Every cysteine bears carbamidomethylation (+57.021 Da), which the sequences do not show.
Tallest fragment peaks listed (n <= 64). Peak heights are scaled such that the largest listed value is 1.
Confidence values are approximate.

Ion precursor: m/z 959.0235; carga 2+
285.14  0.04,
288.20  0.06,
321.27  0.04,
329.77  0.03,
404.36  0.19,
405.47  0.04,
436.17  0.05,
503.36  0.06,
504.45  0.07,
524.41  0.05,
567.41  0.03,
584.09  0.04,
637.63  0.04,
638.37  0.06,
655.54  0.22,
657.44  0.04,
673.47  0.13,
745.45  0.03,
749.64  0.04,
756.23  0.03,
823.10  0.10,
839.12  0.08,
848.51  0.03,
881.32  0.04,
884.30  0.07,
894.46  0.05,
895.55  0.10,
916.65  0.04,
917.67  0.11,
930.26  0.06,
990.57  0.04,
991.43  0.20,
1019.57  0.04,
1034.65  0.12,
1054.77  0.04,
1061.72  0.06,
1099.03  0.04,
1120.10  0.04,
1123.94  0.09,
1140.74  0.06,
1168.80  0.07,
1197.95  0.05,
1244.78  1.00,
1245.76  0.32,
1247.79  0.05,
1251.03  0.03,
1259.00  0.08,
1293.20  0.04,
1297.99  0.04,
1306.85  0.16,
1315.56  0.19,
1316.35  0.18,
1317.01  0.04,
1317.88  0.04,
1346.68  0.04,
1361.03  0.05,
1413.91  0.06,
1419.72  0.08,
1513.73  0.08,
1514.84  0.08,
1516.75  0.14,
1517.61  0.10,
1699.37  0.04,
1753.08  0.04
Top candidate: TWISNAPIADVFVVWAK
Probability correct: 99%
PTMs: none
Explained intensity: 52%
Backbone bonds with an ion: 8 of 16
Measured neutral mass: 1916.032 Da
Ion assignments: 288.20 b(2), 404.36 y(3), 405.47 y(3) 13C, 503.36 y(4), 655.54 b(6)-H2O, 673.47 b(6), 749.64 y(6), 848.51 y(7), 1034.65 y(9), 1140.74 a(11), 1168.80 b(11), 1244.78 y(11), 1245.76 y(11) 13C, 1315.56 b(12) or y(12), 1513.73 b(14), 1514.84 b(14) 13C, 1516.75 y(14), 1517.61 y(14) 13C, 1753.08 b(16)-H2O

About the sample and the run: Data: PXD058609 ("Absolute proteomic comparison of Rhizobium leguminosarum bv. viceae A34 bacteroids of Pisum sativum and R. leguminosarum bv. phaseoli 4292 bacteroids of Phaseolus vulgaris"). Peptides were generated by digestion with trypsin. MS/MS on LTQ Orbitrap, fragmentation by CID. Fragment m/z values are accurate only to about 0.5.